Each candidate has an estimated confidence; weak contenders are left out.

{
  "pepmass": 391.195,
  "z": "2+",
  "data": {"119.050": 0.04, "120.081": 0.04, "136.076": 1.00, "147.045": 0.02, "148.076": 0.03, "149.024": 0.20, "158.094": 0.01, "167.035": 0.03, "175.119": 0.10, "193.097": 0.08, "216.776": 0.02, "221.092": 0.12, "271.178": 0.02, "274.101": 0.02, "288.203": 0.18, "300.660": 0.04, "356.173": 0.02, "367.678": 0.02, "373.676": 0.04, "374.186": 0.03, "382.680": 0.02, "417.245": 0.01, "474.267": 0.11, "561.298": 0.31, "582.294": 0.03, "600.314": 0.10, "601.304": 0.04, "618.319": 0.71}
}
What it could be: {"YGSGELR": "firm, 99%"}
Molecular formula: C33H52N10O12 | Matched intensity: 83% | Protein match: Neutral ceramidase (PA0845, Q9I596) | Neutral mass: 780.375 Da | Cleavage: one end was not made by the enzyme | Order not shown by the fragments: none
Labelled peaks: {"y_1": 175.12, "y_2": 288.20, "y_3": 417.25, "y_4": 474.27, "y_5": 561.30, "y_6": 618.32, "b_2": 221.09, "y_1-NH3": 158.09, "y_2-NH3": 271.18, "y_6-H2O": 600.31, "y_6-H2O++": 300.66, "a_2": 193.10, "precursor-NH3++": 382.68, "internal SGE": 274.10, "immonium Y": 136.08}

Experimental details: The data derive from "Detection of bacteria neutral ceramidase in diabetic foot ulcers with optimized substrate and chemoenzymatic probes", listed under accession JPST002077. The sample was prepared from Pseudomonas aeruginosa PAO1. Sample details: strain: PAO1. The proteins had been digested by trypsin.